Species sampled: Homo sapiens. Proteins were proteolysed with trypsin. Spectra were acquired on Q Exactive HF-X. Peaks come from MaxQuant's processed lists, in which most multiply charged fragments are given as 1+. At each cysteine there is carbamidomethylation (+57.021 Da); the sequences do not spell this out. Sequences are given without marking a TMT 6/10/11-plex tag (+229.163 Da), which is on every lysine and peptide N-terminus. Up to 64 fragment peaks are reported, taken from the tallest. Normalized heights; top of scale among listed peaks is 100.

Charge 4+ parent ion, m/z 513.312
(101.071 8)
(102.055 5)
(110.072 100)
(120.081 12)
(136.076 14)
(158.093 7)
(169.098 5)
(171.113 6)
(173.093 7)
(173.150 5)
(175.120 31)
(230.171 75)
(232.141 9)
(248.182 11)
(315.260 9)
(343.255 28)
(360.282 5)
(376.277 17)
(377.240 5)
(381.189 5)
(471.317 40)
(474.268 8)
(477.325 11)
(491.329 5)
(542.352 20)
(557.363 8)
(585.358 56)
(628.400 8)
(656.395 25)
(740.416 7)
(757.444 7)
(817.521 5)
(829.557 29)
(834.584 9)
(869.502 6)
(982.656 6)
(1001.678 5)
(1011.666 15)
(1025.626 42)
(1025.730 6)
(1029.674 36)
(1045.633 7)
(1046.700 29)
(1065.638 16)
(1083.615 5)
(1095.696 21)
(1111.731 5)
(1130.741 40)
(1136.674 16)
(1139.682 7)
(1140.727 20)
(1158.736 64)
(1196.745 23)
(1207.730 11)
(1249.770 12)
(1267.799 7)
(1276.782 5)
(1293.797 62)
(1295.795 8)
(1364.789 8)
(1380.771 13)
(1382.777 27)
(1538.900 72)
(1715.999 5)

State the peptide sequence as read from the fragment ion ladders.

Precursor: m/z 513.312; charge: 4+; neutral mass: 2049.219 Da.

y series, C-terminal end first, starting from the mass of water plus a proton (19.018):
y1 376.277: +357.259 = K(+229.16)
y2 477.325: +101.048 = T
y3 834.584: +357.259 = K(+229.16)
y5 1095.696: +261.112 = a gap consistent with F + N
y6 1196.745: +101.049 = T
y7 1293.797: +97.052 = P
What remains between the final y ion and the whole peptide (MH+)? 756.43 = a stretch of undetermined residues

Reading from the N-terminal end, the b series starts at a proton (1.007):
b1 343.255: +342.248 = L/I with the terminal +229.16
b2 471.317: +128.062 = Q
b3 585.358: +114.041 = N
b4 656.395: +71.037 = A
b5 757.444: +101.049 = T

Result: LQNATPT[261.112 Da]KTK, incomplete where a mass is shown. Each L may be isoleucine.

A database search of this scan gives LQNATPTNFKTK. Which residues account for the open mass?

261.112 Da is NF, whose residues add up to 261.111.
Whole peptide: calculated 2049.219 Da, measured 2049.219.

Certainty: secure, 99%
Explained peaks: 230.171 tag ion, 1293.797 y_7, 585.358 b_3, 1025.626 parent(2+), 471.317 b_2, 343.255 b_1, 656.395 b_4, 1196.745 y_6, 1095.696 y_5, 376.277 y_1, 120.081 Imm-F, 477.325 y_2, 315.260 a_1, 834.584 y_3, 628.400 a_4, 557.363 a_3, 101.071 Imm-Q, 757.444 b_5, 740.416 b_5-17, 1276.782 y_7-17, 491.329 y_4(2+)